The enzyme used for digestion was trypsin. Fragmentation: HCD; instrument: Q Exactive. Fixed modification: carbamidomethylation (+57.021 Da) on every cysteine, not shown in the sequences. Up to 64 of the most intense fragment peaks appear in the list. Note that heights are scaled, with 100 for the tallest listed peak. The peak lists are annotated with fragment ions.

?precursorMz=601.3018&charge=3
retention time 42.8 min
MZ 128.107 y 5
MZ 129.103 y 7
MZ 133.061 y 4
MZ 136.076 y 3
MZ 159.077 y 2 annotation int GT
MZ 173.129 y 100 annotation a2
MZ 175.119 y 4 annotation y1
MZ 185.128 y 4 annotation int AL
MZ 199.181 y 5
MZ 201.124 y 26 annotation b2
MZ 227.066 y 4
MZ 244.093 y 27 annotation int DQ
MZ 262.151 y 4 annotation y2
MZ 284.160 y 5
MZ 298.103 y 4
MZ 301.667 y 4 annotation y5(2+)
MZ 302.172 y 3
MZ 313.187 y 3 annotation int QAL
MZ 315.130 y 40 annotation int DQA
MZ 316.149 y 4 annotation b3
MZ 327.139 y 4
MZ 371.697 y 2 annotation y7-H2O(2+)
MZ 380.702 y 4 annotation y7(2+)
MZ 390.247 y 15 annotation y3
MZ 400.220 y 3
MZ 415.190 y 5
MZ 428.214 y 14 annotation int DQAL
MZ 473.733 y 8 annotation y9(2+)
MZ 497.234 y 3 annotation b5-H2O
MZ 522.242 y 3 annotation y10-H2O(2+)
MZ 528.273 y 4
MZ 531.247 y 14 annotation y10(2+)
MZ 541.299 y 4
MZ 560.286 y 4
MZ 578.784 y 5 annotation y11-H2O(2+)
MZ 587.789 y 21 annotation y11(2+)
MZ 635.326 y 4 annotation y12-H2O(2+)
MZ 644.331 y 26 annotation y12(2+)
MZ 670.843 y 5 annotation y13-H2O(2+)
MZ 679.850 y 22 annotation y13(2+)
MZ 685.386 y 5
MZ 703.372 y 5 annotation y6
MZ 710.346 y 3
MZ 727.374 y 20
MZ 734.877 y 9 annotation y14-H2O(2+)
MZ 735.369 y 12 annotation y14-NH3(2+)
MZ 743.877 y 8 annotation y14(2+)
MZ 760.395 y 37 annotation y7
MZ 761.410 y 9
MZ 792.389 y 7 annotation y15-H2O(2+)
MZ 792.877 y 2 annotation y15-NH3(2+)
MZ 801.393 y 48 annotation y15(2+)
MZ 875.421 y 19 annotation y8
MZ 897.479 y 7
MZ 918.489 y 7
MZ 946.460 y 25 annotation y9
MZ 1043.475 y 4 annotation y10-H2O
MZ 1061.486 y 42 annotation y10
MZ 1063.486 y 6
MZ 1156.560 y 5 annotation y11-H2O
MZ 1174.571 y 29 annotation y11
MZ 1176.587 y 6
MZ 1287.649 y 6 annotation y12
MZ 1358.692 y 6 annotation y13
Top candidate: TVDQALLDADGTPDKSR, high
Calculated mass: 1800.8854 Da
Cleavages seen: 14 of 16
Residues whose order the peaks leave open: T1-V2, P13-D14